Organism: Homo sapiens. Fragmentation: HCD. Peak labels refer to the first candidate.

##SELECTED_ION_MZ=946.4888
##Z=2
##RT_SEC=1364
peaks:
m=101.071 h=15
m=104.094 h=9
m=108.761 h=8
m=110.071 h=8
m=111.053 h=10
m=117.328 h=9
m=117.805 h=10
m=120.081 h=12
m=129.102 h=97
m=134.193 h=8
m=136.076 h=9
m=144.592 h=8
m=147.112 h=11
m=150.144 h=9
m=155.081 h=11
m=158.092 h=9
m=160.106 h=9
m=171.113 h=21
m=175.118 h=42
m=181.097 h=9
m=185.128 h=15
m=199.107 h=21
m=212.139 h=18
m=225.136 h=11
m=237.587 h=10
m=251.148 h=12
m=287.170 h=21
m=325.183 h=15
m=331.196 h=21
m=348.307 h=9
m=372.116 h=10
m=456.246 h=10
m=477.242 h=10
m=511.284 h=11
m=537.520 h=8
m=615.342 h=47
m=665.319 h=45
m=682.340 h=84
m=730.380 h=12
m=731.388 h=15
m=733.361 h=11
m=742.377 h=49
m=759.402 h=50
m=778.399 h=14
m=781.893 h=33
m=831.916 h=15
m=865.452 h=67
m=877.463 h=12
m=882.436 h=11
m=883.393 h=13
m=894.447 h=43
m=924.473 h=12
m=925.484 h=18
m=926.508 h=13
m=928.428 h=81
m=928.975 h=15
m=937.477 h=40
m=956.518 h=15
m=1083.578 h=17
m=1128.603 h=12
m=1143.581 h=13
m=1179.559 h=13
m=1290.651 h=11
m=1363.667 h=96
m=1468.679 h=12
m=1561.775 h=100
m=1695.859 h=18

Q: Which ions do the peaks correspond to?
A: y1 +R at 175.118, y4 +STN at 477.242, y6 +ST at 665.319, y7 +L at 778.399, y8 +V at 877.463, y13 at 1363.667, y13²⁺ at 682.340, y15 +PT at 1561.775, y16²⁺ +T at 831.916, y17²⁺ +T at 882.436, b3 +KTT at 331.196, y1-NH3 at 158.092, b2-H2O at 212.139, b5-H2O at 511.284, parent-H2O²⁺ at 937.477

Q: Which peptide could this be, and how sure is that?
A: KTTPTPSTNSVLSTSTNR [99%]